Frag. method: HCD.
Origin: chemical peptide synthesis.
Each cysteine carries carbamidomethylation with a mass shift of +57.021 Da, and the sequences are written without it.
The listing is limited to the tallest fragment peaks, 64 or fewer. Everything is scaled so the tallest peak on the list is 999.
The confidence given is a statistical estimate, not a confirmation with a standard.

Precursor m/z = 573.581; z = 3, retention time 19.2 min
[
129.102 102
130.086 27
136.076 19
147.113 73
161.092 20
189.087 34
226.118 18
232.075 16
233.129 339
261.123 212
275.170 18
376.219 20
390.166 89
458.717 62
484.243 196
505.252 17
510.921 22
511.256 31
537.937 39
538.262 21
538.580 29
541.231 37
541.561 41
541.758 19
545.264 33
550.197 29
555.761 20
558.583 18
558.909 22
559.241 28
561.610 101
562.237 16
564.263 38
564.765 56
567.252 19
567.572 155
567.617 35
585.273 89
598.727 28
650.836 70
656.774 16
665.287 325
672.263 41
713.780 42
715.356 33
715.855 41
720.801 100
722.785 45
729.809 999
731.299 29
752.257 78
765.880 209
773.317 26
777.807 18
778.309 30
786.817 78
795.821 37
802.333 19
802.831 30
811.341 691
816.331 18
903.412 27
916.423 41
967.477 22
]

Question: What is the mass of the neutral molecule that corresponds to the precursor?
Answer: Computed: 1717.721 Da. Method: (m/z − 1.00728) × 3.

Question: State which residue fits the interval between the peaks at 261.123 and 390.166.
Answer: Observed 129.043, residue mass 129.043, matched to glutamate (E).

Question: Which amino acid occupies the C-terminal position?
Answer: Lysine, i.e. K.

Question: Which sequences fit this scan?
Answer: PYECSDCGRAFTQK [very high]

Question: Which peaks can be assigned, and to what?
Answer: 147.113 [y1] | 275.170 [y2] | 376.219 [y3] | 967.477 [y8] | 484.243 [y8++] | 541.758 [y9++] | 585.273 [y10++] | 665.287 [y11++] | 729.809 [y12++] | 811.341 [y13++] | 541.231 [y13+++] | 261.123 [b2] | 390.166 [b3] | 550.197 [b4] | 752.257 [b6] | 598.727 [b10++] | 672.263 [b11++] | 722.785 [b12++] | 786.817 [b13++] | 129.102 [y1-H2O] | 130.086 [y1-NH3] | 656.774 [y11-NH3++] | 720.801 [y12-H2O++] | 802.333 [y13-H2O++] | 802.831 [y13-NH3++] | 713.780 [b12-H2O++] | 777.807 [b13-H2O++] | 778.309 [b13-NH3++] | 233.129 [a2] | 567.572 [prec-H2O+++] | 136.076 [Y immonium] | 541.561 [y13+++ iso1]